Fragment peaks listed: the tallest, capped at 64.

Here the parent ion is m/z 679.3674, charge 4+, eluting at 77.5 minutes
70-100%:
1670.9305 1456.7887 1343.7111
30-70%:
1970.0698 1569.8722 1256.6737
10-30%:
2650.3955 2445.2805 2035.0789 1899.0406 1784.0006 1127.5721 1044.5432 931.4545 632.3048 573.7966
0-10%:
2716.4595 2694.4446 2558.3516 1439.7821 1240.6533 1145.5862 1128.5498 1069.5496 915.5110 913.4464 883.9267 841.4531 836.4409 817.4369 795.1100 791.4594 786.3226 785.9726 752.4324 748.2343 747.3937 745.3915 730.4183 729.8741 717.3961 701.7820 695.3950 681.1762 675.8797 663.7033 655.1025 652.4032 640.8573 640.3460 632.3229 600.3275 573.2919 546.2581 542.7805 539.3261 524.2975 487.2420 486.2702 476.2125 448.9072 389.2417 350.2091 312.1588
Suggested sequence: VGLSGM(+15.99)AIADITLLSGFHALRADLEK
Certainty: near certain, 99%
Chemical formula: C120H200N32O37S
Theoretical neutral mass: 2713.4473 Da
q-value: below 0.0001
Assigned peaks: 389.24 y3; 486.27 y13^3; 487.24 y4-NH3; 600.33 y10^2; 632.30 b7; 640.35 y24^4; 717.40 a8; 745.39 b8; 752.43 b9-CH4SO; 913.45 b10-H2O; 915.51 y8; 931.45 b10; 1044.54 b11; 1127.57 b12-H2O; 1145.59 b12; 1240.65 b13-H2O; 1256.67 y11; 1343.71 y12; 1439.78 y13-NH3; 1456.79 y13; 1569.87 y14; 1670.93 y15; 1784.00 y16; 1899.04 y17; 1970.07 y18; 2445.28 y23; 2558.35 y24

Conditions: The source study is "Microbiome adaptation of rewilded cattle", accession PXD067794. Species sampled: Bos taurus. Microbial cells washed off faeces with tert-butanol/Tween buffer, bead-beaten in SDS lysis buffer, cleaned by SDS-PAGE, in-gel trypsin digestion; nano-LC-MS/MS on a timsTOF Pro. Sample conditions: material: feces; setting: rewilded free-ranging herd, forest and coastal foraging; extract: microbial cell protein, in-gel tryptic digest. The digest was prepared with trypsin. Instrument for these spectra: timsTOF Pro.